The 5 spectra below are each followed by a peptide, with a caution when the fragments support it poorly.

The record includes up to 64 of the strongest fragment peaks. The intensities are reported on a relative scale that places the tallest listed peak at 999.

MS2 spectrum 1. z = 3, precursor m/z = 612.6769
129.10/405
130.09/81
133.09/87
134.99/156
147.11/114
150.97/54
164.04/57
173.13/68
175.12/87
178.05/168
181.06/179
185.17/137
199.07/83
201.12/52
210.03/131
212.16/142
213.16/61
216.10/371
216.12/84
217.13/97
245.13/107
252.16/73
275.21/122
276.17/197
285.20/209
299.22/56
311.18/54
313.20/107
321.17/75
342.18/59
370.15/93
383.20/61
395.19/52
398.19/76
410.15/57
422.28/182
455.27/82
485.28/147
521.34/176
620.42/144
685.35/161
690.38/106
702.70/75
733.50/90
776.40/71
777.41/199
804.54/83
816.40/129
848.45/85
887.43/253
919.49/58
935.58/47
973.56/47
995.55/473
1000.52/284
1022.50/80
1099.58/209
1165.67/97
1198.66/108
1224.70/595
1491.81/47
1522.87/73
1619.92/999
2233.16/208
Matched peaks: y1 +K at 147.11; y2 +K at 275.21; y3 +F at 422.28; y4 +V at 521.34; y5 +V at 620.42; y6 +L at 733.50; y7 +A at 804.54; y8 +M at 935.58; y10 +TE at 1165.67; y13 +PFL at 1522.87; y14 +P at 1619.92; b2 +SQ at 216.10; y1-H2O at 129.10; y1-NH3 at 130.09; b2-NH3 at 199.07; int(PPF) at 342.18; int(PPFL) at 455.27; int(PPFLTE) at 685.35
Top candidate: SQPPFLTEMALVVFKK with an M+1 precursor, probability 0.99
Elemental formula: C87H139N19O22S

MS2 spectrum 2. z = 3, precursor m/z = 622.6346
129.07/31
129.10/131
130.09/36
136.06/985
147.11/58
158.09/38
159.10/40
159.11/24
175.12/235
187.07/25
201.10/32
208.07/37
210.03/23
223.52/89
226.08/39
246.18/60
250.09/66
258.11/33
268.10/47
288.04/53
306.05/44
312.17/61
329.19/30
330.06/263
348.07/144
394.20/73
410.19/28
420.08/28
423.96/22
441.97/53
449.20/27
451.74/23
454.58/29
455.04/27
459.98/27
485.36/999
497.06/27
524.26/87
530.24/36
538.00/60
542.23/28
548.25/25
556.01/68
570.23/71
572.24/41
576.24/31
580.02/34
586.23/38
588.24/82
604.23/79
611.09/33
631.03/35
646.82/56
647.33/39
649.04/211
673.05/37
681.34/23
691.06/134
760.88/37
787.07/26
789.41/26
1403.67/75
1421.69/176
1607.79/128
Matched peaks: y1 +R at 175.12; y6 at 789.41; y11 2+ at 646.82; y12 +E at 1421.69; y13 2+ +V at 760.88; y14 +S at 1607.79; b2 +AG at 129.07; b3 +E at 258.11; y1-NH3 at 158.09; y12-H2O at 1403.67; b11-NH3 2+ at 530.24
Top candidate: AGESVESSNSKEVEKER with an M+1 precursor, probability 0.85
Elemental formula: C74H125N23O33

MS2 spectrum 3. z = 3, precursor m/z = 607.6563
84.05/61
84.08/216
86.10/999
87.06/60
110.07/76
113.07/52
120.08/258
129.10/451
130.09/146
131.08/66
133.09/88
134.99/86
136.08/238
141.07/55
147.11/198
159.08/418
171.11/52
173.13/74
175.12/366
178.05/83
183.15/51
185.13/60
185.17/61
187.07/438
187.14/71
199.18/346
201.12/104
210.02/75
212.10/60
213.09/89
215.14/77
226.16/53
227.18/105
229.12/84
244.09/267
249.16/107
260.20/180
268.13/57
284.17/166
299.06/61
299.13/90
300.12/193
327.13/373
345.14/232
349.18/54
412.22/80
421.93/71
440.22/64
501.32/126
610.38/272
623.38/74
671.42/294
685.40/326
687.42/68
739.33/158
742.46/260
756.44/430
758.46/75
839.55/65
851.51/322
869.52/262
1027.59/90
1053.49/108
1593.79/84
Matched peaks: none
Top candidate: no confident match

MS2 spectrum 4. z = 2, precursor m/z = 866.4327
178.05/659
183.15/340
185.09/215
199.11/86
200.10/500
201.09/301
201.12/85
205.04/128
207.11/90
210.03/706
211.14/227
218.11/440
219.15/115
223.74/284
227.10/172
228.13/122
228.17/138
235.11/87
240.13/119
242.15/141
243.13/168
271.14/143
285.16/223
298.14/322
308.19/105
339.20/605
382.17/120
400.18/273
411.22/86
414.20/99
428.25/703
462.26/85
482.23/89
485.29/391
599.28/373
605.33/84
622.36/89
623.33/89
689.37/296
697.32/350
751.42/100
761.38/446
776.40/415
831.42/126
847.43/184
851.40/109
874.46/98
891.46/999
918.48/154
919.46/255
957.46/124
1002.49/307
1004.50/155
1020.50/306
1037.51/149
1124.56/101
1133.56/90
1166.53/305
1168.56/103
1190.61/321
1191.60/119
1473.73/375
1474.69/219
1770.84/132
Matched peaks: y6 at 622.36; y9 +PGD at 891.46; y10 +E at 1020.50; y12 +GI at 1190.61; b2 +(+43.01)-QL at 285.16; b3 +E at 414.20; b5 +QG at 599.28; y6-NH3 at 605.33; y8-H2O at 776.40; y10-H2O at 1002.49; int(GIA) at 242.15
Top candidate: (+43.01)-QLEQGIEPGDSGIAFK, probability 0.40

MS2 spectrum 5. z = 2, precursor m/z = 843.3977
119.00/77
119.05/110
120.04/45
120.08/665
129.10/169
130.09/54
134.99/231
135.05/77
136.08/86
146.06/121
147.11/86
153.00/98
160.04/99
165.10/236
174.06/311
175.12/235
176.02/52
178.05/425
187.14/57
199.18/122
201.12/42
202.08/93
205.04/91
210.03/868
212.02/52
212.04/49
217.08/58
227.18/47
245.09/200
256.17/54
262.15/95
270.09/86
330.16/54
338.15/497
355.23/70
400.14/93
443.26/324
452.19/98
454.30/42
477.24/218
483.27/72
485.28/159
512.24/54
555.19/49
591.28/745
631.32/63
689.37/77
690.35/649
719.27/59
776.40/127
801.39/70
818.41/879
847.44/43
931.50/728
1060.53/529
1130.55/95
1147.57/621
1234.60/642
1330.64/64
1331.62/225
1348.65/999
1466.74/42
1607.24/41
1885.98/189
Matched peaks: y1 +R at 175.12; y2 +S at 262.15; y4 +TN at 477.24; y5 +N at 591.28; y6 +V at 690.35; y7 +Q at 818.41; y8 +L at 931.50; y9 +E at 1060.53; y10 +S at 1147.57; y11 +S at 1234.60; y12 +N at 1348.65; b2 +FW(+3.99) at 338.15; b3 +N at 452.19; y7-NH3 at 801.39; y10-NH3 at 1130.55; y12-H2O at 1330.64; y12-NH3 at 1331.62; int(NS) at 202.08; int(SE) at 217.08; int(SEL) at 330.16; F immonium at 120.08
Top candidate: FW(+3.99)NSSELQVNTNSR, probability 0.90
Elemental formula: C71H108N22O26

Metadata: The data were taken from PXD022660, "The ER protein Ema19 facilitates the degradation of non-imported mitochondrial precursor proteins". Species listed for the study: Chlamydomonas reinhardtii and Saccharomyces cerevisiae. Proteolysis was carried out with trypsin. The mass spectrometer used for acquisition was Q Exactive HF. Note that fragments of known charge are reported as if singly charged.